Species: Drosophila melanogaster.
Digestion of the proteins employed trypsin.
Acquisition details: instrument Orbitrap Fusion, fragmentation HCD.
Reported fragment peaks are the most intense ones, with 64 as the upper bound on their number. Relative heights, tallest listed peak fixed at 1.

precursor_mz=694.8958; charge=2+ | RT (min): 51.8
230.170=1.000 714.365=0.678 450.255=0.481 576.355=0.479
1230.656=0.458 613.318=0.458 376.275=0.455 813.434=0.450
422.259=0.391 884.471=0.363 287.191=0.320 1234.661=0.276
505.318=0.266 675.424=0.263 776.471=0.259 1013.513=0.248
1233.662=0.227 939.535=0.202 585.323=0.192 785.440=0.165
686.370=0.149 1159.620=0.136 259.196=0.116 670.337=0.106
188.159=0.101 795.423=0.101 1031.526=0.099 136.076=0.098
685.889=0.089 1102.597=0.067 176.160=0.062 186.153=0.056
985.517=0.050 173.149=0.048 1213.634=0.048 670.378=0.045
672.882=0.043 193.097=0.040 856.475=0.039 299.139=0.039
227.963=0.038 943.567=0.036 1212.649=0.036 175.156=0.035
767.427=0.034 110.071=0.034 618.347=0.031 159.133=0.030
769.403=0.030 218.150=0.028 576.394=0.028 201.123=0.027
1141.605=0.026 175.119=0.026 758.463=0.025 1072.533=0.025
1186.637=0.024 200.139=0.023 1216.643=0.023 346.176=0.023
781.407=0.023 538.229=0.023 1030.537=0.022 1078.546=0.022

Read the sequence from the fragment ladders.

The uncharged mass of the precursor at m/z 694.8958 (2+) is 1387.777 Da.

We read the y series from the C-terminus, starting from water plus a proton (19.018):
y1 376.275: +357.257 = K(+229.16)
y2 505.318: +129.043 = E
y3 576.355: +71.037 = A
y4 675.424: +99.069 = V
y5 776.471: +101.047 = T
y6 939.535: +163.064 = Y
y7 1102.597: +163.062 = Y
Final y -> MH+: 286.19 = G with the terminal +229.16

The b ions, taken from the N-terminus, build up from a proton (1.007):
b1 287.191: +286.184 = G with the terminal +229.16
b2 450.255: +163.064 = Y
b3 613.318: +163.063 = Y
b4 714.365: +101.047 = T
b5 813.434: +99.069 = V
b6 884.471: +71.037 = A
b7 1013.513: +129.042 = E
Remainder from the last b ion to MH+ minus water: 357.26 = K(+229.16)

The matched sequence, [+229.1629]-GYYTVAEK[+229.1629], has a theoretical mass of 1387.775 Da.

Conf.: 0.99
Marked peaks:
230.170	intact tag
714.365	b4
450.255	b2
576.355	y3
613.318	b3
376.275	y1
813.434	b5
422.259	a2
884.471	b6
287.191	b1
505.318	y2
675.424	y4
776.471	y5
1013.513	b7
939.535	y6
585.323	a3
785.440	a5
686.370	a4
259.196	a1
795.423	b5-H2O
136.076	immonium Y
685.889	prec-H2O^2+
1102.597	y7
985.517	a7
856.475	a6
201.123	internal-TV
758.463	y5-H2O